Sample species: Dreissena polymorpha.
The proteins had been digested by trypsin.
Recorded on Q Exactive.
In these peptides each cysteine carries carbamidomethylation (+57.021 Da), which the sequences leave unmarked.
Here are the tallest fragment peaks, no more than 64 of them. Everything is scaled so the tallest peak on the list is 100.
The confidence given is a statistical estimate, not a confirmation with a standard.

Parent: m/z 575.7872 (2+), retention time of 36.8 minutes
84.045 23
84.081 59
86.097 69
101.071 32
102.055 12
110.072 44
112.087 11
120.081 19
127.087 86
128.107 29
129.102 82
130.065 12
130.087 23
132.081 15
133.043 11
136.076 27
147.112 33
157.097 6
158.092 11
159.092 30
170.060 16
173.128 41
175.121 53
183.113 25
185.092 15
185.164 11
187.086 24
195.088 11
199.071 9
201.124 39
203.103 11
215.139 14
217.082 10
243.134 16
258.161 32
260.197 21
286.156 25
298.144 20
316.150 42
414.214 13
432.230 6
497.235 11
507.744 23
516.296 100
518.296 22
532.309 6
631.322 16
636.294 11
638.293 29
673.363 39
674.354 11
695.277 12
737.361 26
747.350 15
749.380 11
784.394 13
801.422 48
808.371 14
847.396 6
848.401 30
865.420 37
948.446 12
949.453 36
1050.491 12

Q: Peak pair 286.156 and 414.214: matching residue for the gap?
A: Spacing 128.058 -> glutamine (Q), residue mass 128.059.

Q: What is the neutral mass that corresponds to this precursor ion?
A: Multiplying (m/z − 1.00728) by 2 gives a neutral mass of 1149.560 Da.

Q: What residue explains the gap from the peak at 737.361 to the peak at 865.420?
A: The match is glutamine (Q): gap 128.059, residue mass 128.059.

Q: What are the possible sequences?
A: VWQVSM[Oxidation]AASR
ID confidence: near certain

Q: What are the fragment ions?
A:
y1 175.121
y8-64 801.422
y7-64 673.363
y8 865.420
Imm-Q 101.071
a2 258.161
y8-17 848.401
Imm-W 159.092
y6 638.293
y7 737.361
b2 286.156
Imm-Q-17 84.045
b6 747.350
b3 414.214
y1-17 158.092
Imm-R-17 112.087

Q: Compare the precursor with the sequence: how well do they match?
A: theoretical_mz=575.7873; error=-0.2 ppm.